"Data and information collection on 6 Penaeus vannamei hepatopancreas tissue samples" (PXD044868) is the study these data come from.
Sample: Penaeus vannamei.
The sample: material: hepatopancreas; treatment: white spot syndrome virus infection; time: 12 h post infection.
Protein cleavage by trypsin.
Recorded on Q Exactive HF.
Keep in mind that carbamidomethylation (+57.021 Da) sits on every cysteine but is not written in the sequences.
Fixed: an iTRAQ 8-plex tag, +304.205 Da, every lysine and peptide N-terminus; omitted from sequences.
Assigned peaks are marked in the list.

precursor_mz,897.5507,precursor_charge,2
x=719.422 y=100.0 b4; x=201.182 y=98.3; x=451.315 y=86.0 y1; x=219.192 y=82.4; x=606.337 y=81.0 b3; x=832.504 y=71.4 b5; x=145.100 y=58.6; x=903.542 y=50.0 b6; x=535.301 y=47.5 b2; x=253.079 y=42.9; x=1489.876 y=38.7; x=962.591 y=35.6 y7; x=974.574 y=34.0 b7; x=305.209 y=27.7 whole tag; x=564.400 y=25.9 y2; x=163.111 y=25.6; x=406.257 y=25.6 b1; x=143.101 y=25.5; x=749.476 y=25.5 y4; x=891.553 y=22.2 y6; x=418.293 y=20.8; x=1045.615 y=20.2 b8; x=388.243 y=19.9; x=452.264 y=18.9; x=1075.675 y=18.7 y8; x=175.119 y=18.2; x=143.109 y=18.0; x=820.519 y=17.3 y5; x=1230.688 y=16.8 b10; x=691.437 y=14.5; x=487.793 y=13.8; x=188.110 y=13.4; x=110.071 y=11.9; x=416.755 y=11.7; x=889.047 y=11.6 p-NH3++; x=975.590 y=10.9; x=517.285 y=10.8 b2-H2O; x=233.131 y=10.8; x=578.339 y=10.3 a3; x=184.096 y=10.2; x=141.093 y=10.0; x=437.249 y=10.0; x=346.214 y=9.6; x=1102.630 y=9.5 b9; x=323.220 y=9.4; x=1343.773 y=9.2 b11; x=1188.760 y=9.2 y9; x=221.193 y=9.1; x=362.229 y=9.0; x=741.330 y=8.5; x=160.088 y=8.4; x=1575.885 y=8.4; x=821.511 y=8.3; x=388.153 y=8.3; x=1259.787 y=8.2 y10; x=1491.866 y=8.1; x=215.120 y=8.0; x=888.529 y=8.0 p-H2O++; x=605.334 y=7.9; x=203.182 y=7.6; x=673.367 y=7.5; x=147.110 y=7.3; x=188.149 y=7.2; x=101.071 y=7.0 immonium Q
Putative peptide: TEALIAAAGQIK
Est. probability: 0.99
Competing matches: none close
Modified residues: only the fixed ones
Monoisotopic mass: 1793.0872 Da
Mass error: -0.2 ppm
Matched intensity: 52%
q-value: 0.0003
Protein: Laminin subunit beta-1 (C7M84_007646, A0A423TBN1)
Taxon: Penaeus vannamei
Stretches of unproven order: none